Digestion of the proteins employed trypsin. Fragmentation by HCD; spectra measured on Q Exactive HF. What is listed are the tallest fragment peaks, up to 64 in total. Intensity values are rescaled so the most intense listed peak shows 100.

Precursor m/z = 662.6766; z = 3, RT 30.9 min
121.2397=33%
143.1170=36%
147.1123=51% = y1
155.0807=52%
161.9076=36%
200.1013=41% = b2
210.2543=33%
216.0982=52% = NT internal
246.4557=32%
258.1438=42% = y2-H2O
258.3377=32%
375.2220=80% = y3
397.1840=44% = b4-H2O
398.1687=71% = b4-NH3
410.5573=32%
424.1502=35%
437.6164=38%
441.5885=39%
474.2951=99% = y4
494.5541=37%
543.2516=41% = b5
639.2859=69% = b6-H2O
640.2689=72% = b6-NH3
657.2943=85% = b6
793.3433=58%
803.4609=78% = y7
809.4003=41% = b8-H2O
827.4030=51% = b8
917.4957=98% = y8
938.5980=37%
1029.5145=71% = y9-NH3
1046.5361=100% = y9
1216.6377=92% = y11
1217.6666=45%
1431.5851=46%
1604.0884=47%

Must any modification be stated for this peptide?
No modifications to list.

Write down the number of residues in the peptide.
A total of 18 residues.

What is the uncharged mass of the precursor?
1985.008 Da = 3 × (m/z − 1.00728).

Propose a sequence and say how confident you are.
QANTQNIGLENTDIVVEK
Conf.: 99%